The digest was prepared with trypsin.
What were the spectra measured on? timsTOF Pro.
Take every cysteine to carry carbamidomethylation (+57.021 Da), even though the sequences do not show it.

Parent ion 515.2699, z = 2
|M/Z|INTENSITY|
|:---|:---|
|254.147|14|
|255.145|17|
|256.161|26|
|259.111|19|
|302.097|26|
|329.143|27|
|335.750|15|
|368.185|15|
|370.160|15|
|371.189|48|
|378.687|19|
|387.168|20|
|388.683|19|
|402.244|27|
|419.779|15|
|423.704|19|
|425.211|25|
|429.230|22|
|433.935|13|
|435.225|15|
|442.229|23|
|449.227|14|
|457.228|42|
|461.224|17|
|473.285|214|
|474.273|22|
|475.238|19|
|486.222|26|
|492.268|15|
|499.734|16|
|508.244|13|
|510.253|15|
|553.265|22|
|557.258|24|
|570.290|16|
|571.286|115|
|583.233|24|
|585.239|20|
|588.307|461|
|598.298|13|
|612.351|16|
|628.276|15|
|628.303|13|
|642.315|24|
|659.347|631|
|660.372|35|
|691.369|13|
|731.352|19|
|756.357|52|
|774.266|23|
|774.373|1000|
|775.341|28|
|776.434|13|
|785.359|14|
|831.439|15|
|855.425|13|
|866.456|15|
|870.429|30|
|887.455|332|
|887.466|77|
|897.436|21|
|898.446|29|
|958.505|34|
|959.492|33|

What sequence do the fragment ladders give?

The precursor sits at m/z 515.2699 with charge 2+, so the neutral mass is 1028.525 Da.

y ladder, read from the C-terminal end, beginning with water plus a proton (19.018):
y 402.244: +383.226 = an unresolved gap
y 473.285: +71.041 = A
y 588.307: +115.022 = D
y 659.347: +71.040 = A
y 774.373: +115.026 = D
y 887.455: +113.082 = L/I
y 958.505: +71.050 = A
End of the y ladder to MH+: 71.03 = A

b ladder, read from the N-terminal end, beginning with a proton (1.007):
b 256.161: +255.154 = a gap that could be R + V
b 371.189: +115.028 = D
b 442.229: +71.040 = A
b 557.258: +115.029 = D
b 628.303: +71.045 = A
b 756.357: +128.054 = Q
b 855.425: +99.068 = V
End of the b ladder to MH+ - H2O: 156.10 = R

Record: peptide AALDADAQVR, matched; mass 1028.525 Da, calculated. The masses do not tell L from I, so that choice is not read from the ladders.

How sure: confident
Annotation: y3 (402.24), y4 (473.29), y5 (588.31), y6 (659.35), y7 (774.37), y8 (887.46), y9 (958.51), b3 (256.16), b4 (371.19), b5 (442.23), b6 (557.26), b7 (628.30), b8 (756.36), b9 (855.43), y5-H2O (570.29), y5-NH3 (571.29), y6-NH3 (642.32), y7-H2O++ (378.69), y8-NH3 (870.43), y8-H2O++ (435.23), internal-DAD (302.10)